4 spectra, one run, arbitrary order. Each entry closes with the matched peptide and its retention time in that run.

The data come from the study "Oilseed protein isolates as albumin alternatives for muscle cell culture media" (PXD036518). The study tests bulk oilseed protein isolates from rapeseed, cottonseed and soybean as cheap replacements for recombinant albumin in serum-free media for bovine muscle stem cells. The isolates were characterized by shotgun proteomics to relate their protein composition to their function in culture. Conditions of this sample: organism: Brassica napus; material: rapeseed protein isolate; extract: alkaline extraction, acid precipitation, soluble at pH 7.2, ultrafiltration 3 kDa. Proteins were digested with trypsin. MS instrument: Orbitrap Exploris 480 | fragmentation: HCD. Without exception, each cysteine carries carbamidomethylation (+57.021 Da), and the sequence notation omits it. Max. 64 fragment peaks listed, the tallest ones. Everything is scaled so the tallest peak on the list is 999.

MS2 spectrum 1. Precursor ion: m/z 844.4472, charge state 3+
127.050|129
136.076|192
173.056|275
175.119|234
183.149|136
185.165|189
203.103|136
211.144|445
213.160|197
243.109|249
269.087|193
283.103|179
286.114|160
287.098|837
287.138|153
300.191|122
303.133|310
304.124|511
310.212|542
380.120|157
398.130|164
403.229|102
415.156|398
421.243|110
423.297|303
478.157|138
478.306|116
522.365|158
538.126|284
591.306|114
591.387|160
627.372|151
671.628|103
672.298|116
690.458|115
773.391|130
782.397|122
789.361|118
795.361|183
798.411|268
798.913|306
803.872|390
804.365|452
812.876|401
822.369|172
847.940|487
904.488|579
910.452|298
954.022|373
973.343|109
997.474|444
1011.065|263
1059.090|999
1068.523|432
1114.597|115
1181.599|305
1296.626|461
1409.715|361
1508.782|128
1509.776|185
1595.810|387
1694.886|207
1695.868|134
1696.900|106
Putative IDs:
#1 DGNQPLVIVSVLDLASHQNQLDR (prob. 99%)
Labelled peaks:
* 173.056 = b2
* 175.119 = y1
* 183.149 = internal PL-CO
* 185.165 = internal LV-CO
* 211.144 = internal PL
* 213.160 = internal LV
* 243.109 = internal NQ
* 269.087 = b3-H2O
* 287.098 = b3
* 300.191 = internal IVS
* 310.212 = internal PLV
* 398.130 = b4-NH3
* 403.229 = y3
* 415.156 = b4
* 423.297 = internal PLVI
* 522.365 = internal PLVIV
* 591.306 = y10++
* 773.391 = y6
* 798.411 = y14++
* 798.913 = y14++ isotope
* 847.940 = y15++
* 904.488 = y16++
* 910.452 = y7
* 954.022 = y17++
* 997.474 = y8
* 1059.090 = y19++
* 1068.523 = y9
* 1114.597 = y20-NH3++
* 1181.599 = y10
* 1296.626 = y11
* 1409.715 = y12
* 1508.782 = y13
* 1509.776 = y13 isotope
* 1595.810 = y14
* 1694.886 = y15
Retention time: 66.1 min

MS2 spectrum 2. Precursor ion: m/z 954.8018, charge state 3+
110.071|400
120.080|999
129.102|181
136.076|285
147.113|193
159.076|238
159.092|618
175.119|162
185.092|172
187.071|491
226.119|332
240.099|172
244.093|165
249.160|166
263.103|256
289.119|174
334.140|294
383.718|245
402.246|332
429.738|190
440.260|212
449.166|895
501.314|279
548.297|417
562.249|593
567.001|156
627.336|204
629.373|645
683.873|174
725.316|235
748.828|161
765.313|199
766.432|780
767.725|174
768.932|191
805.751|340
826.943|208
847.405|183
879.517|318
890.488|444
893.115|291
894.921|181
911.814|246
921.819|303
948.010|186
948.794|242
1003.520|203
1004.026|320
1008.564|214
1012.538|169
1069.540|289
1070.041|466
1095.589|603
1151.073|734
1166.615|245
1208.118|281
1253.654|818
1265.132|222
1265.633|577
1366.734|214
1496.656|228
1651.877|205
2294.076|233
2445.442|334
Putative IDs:
#1 DAFDLYDQDKN[Deamidated]GLISASELHQVLNR (prob. 98%)
Labelled peaks:
* 110.071 = imm H
* 120.080 = imm F
* 136.076 = imm Y
* 159.076 = a2
* 175.119 = y1
* 187.071 = b2
* 244.093 = internal DQ
* 263.103 = internal FD
* 334.140 = b3
* 383.718 = y6++
* 402.246 = y3
* 440.260 = y7++
* 449.166 = b4
* 501.314 = y4
* 548.297 = y9++
* 562.249 = b5
* 627.336 = y11++
* 629.373 = y5
* 683.873 = y12++
* 725.316 = b6
* 748.828 = b13++
* 766.432 = y6
* 768.932 = y14++
* 879.517 = y7
* 890.488 = y16++
* 948.010 = y17++
* 948.794 = precursor-H2O+++
* 1003.520 = y18-NH3++
* 1004.026 = y18-NH3++ isotope
* 1008.564 = y8
* 1069.540 = y19++
* 1070.041 = y19++ isotope
* 1095.589 = y9
* 1151.073 = y20++
* 1166.615 = y10
* 1253.654 = y11
* 1265.132 = y22++
* 1265.633 = y22++ isotope
* 1366.734 = y12
* 1496.656 = b13
* 1651.877 = y15
Retention time: 59.5 min

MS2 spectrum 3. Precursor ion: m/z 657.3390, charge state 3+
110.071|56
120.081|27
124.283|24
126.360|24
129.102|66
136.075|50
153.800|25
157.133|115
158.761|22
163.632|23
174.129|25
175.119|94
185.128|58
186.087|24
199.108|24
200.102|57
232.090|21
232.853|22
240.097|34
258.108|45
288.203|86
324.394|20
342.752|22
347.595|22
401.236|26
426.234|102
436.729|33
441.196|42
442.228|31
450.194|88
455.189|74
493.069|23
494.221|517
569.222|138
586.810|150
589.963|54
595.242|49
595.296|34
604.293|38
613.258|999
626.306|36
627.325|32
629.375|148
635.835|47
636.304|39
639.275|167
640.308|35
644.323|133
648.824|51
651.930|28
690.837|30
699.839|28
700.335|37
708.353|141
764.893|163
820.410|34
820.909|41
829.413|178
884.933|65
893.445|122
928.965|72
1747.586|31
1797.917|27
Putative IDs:
#1 LAQELQN[Deamidated]QQDSRGNIVR (prob. 95%)
Labelled peaks:
* 157.133 = a2
* 175.119 = y1
* 185.128 = b2
* 401.236 = y7++
* 442.228 = b4
* 586.810 = y10++
* 644.323 = y11++
* 699.839 = y12-NH3++
* 700.335 = y12-NH3++ isotope
* 708.353 = y12++
* 764.893 = y13++
* 820.410 = y14-H2O++
* 820.909 = y14-NH3++
* 829.413 = y14++
* 884.933 = y15-NH3++
* 893.445 = y15++
* 928.965 = y16++
Retention time: 35.8 min

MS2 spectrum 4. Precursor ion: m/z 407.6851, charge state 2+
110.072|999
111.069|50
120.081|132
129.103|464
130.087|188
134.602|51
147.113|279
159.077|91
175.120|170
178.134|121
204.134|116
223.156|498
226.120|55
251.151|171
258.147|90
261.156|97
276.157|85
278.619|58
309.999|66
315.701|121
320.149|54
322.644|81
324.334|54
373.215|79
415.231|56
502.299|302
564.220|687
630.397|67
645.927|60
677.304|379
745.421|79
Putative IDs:
#1 HIGGCDR (prob. 85%)
Labelled peaks:
* 110.072 = imm H
* 175.120 = y1
* 223.156 = a2
* 251.151 = b2
* 564.220 = y5
* 677.304 = y6
Retention time: 14.1 min